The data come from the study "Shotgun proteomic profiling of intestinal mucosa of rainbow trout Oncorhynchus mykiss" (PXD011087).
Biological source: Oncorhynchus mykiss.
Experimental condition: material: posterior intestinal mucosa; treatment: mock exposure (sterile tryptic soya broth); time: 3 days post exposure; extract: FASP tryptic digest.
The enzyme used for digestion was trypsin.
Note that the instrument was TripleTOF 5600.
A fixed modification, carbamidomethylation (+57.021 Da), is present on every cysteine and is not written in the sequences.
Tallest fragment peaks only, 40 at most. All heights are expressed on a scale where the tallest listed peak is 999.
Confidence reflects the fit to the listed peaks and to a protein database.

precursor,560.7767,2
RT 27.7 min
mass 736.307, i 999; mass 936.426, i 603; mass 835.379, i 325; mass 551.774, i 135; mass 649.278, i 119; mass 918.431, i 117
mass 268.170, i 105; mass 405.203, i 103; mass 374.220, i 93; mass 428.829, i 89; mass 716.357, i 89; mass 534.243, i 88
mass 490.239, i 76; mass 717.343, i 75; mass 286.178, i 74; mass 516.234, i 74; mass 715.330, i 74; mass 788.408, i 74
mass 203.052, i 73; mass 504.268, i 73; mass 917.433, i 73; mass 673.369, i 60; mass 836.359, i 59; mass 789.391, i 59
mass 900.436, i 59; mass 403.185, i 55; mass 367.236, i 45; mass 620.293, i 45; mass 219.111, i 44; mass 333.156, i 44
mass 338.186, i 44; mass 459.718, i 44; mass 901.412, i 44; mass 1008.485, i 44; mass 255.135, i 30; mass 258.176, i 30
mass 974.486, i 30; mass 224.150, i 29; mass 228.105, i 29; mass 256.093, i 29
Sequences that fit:
1) ALTVSDETER: 99%
Molecular formula: C45H77N13O20 | Calculated mass: 1119.5408 Da | Cleavages seen: 6 of 9 | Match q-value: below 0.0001 | Neutral mass: 1119.539 Da | Order not fixed by the main ion series: A1-L2, T8-R10
Fragment matches: 736.307: y6; 936.426: y8; 835.379: y7; 551.774: precursor-H2O++; 649.278: y5; 918.431: y8-H2O; 268.170: b3-H2O; 405.203: y3; 716.357: b7; 534.243: y4; 286.178: b3; 516.234: y4-H2O; 403.185: internal-TVSD; 367.236: b4-H2O; 459.718: y8-H2O++; 258.176: a3